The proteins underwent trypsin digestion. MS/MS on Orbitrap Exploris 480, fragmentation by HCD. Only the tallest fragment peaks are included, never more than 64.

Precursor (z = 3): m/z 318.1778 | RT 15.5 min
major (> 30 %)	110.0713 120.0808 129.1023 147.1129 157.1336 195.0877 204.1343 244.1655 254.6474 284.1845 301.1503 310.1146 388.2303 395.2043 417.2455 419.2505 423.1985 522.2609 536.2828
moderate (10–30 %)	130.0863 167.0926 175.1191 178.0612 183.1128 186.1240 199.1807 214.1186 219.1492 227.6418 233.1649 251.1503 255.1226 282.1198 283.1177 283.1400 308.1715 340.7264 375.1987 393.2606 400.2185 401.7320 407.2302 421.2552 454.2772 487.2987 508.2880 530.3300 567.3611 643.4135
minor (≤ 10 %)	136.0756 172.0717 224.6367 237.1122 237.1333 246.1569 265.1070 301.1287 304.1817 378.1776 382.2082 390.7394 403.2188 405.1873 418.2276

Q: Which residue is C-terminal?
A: Lysine, K.

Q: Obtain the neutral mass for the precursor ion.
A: The expression (m/z − 1.00728) × 3 evaluates to 951.512 Da.

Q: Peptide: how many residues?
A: Its length is 9 residues.

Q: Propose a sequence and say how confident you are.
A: {"DGHLIVNGK": "secure, 99%"}

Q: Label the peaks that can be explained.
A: 110.0713 (immonium H), 129.1023 (y1-H2O), 130.0863 (y1-NH3), 147.1129 (y1), 167.0926 (int. GH-CO), 172.0717 (int. NG), 186.1240 (y2-H2O), 195.0877 (int. GH), 204.1343 (y2), 214.1186 (int. VN), 251.1503 (int. HL), 282.1198 (a3), 301.1503 (y3-NH3), 308.1715 (int. GHL), 310.1146 (b3), 375.1987 (b7++), 390.7394 (y7++), 395.2043 (a4), 400.2185 (y4-NH3), 405.1873 (b4-H2O), 417.2455 (y4), 419.2505 (y8++), 421.2552 (int. GHLI), 423.1985 (b4), 508.2880 (a5), 530.3300 (y5), 536.2828 (b5), 643.4135 (y6)

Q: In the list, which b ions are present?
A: b3, b4, b5 and b7.

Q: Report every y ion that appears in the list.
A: y1, y2, y4, y5, y6, y7 and y8.

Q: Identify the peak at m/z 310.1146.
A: The peak at m/z 310.1146 is b3: the first 3 residues (DGH), charge 1+.

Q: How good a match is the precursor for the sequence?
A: By calculation the m/z is 318.1785, which means an error of -2.3 ppm.